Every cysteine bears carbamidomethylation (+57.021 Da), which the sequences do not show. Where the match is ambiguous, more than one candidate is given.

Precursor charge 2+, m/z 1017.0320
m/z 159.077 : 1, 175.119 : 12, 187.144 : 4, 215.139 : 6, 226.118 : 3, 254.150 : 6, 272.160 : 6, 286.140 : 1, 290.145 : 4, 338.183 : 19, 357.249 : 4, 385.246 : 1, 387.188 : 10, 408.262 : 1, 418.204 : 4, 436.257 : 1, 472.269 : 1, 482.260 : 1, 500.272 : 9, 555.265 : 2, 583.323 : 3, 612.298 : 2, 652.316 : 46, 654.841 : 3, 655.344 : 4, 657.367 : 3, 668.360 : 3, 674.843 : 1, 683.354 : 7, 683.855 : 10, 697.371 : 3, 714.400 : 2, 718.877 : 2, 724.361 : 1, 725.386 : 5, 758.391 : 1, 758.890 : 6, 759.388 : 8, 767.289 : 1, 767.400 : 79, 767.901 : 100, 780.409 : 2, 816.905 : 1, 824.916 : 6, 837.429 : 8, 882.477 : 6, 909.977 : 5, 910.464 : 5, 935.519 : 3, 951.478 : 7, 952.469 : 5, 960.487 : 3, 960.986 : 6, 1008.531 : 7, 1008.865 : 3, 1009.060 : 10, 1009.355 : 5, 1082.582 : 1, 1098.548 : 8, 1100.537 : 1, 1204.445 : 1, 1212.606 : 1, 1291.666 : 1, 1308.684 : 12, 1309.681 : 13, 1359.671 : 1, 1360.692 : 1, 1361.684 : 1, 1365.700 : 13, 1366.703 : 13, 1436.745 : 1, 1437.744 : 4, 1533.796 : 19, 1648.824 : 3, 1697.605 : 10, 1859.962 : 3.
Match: ITGLDPAGPLFNGKPHQDR [99%]
Modified residues: none; Chemical formula: C90H141N27O27; Calculated mass: 2032.0490 Da; Precursor mass error: +0.2 ppm; Explained intensity: 84%; Cleavages seen: 17 of 18; Source protein: Lipase member H (LIPH, Q8WWY8); Location: 174-192; Neutral mass: 2032.049 Da
Peak labels: 159.077 (internal TG), 175.119 (y1), 187.144 (a2), 215.139 (b2), 226.118 (internal PAG), 254.150 (b3-H2O), 272.160 (b3), 286.140 (internal GLD), 290.145 (y2), 357.249 (a4), 385.246 (b4), 387.188 (internal TGLD), 418.204 (y3), 436.257 (internal PAGPL), 482.260 (b5-H2O), 500.272 (b5), 555.265 (y4), 583.323 (internal PAGPLF), 652.316 (y5), 654.841 (y11^2), 655.344 (y11^2 iso1), 657.367 (internal PLFNGK), 668.360 (b7), 674.843 (y12-NH3^2), 683.354 (y12^2), 683.855 (y12^2 iso1), 718.877 (y13^2), 725.386 (b8), 758.391 (y14-H2O^2), 758.890 (y14-NH3^2), 759.388 (y14-NH3^2 iso1), 767.400 (y14^2), 767.901 (y14^2 iso1), 780.409 (y6), 824.916 (y15^2), 837.429 (y7), 909.977 (y17^2), 935.519 (b10), 951.478 (y8), 960.487 (y18^2), 960.986 (y18^2 iso1), 1008.531 (parent-NH3^2), 1082.582 (b11), 1098.548 (y9), 1291.666 (y11-NH3), 1308.684 (y11), 1309.681 (y11 iso1), 1365.700 (y12), 1366.703 (y12 iso1), 1436.745 (y13), 1533.796 (y14), 1648.824 (y15)

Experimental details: The sample derives from Homo sapiens. Digested with trypsin. Frag. method: HCD.